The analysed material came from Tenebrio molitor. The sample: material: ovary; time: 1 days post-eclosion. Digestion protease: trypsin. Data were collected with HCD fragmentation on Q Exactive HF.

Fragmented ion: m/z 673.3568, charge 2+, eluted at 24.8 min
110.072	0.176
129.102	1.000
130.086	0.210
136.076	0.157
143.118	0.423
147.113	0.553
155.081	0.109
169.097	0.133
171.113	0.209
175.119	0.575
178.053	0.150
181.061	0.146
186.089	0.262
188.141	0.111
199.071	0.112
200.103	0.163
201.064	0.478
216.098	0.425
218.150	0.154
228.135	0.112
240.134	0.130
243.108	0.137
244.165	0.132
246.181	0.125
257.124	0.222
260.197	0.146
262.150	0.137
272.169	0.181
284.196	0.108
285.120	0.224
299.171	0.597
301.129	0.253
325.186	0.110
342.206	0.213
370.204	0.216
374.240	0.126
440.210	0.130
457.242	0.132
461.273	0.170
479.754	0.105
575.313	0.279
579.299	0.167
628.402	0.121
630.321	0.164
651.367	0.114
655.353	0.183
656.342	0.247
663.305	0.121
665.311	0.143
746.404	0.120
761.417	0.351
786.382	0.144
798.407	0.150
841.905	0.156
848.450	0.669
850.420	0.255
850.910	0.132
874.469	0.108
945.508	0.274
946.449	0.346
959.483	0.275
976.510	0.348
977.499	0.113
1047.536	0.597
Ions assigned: {"147.113": "y1", "246.181": "y2", "461.273": "y4", "575.313": "y5", "761.417": "y7", "848.450": "y8", "976.510": "y9", "1047.536": "y10", "171.113": "b2", "299.171": "b3", "370.204": "b4", "129.102": "y1-H2O", "130.086": "y1-NH3", "959.483": "y9-NH3", "479.754": "y9-H2O++", "579.299": "y11-H2O++", "143.118": "a2", "257.124": "internal GQA"}
Leading candidate: LGQAQSSVNTNVK
Assignment confidence: secure, 99%
Alternatives: none in contention
Mods: none
Molecular formula: C55H96N18O21
Calculated mass: 1344.6997 Da
Mass error: -0.5 ppm
Intensity explained: 44%
Bond coverage: 9 of 12